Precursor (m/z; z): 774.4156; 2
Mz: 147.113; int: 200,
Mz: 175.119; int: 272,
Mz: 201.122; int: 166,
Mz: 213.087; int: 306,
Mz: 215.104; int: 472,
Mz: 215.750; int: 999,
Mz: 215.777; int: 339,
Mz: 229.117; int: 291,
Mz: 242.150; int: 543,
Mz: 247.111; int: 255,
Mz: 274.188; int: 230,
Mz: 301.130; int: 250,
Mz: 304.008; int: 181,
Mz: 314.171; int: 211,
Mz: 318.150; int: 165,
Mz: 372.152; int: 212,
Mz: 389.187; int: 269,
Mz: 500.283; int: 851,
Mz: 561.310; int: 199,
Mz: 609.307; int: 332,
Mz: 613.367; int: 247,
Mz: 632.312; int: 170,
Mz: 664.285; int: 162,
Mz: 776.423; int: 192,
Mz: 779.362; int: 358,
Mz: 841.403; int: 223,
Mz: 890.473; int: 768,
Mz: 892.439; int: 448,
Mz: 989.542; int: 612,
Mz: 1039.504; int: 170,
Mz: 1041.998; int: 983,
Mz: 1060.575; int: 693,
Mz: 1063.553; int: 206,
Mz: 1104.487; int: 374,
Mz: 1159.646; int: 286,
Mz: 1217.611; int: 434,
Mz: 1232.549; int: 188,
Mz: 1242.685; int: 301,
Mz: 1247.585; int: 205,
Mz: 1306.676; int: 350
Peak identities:
- y1, 175.119
- b2, 242.150
- y2, 274.188
- int(M(ox)VA), 318.150
- b3, 389.187
- y4, 500.283
- y5, 613.367
- y6, 776.423
- y7, 890.473
- y8, 989.542
- y9, 1060.575
- y10, 1159.646
- y11-CH4SO, 1242.685
- y11, 1306.676
Possible identities:
1. IQM(ox)VAVNYIPEVR (very high, 99%)
Precursor mass error: -0.7 ppm; Intensity explained: 41%; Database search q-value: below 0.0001; Observed mass: 1546.817 Da; Stretches of unproven order: I1-Q2, P10-E11

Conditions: In terms of species, the sample is from Bos taurus. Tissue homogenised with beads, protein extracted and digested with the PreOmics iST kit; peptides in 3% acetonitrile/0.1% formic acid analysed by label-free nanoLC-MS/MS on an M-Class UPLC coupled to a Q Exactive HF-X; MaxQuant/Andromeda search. Cleavage enzyme: trypsin. MS2 fragmentation method: HCD.